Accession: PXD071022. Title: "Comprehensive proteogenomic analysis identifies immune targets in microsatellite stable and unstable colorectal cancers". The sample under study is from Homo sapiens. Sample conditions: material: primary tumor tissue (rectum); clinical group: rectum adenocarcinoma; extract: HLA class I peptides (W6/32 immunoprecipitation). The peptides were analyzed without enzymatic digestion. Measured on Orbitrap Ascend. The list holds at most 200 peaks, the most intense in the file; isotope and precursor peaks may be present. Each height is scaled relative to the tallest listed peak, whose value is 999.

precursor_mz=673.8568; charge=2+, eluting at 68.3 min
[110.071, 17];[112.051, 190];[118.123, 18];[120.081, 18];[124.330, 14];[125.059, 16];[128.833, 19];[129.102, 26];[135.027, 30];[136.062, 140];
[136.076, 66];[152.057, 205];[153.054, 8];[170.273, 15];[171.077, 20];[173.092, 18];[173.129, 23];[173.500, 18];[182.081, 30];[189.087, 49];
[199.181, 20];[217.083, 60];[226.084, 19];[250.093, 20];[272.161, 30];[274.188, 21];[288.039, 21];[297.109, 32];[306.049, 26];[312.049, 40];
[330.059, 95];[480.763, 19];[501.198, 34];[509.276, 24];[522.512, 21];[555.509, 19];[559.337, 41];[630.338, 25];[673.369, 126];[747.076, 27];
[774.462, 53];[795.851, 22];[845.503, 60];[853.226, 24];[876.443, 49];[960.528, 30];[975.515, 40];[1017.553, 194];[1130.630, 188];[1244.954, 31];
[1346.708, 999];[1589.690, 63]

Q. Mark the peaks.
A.
559.34,y4
774.46,y6
845.50,y7
960.53,y8
480.76,y8^2
1017.55,y9
509.28,y9^2
1130.63,y10
630.34,y11^2
217.08,b2
189.09,a2
1346.71,prec

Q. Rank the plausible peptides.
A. SEIGDASKVRVW
Confidence in the match: 99%
Next best: none

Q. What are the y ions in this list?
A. y4, y6, y7, y8, y9, y10 and y11.

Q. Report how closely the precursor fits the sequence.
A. Calculated m/z 673.8568 implies an error of 0.0 ppm.

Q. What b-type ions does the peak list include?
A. b2.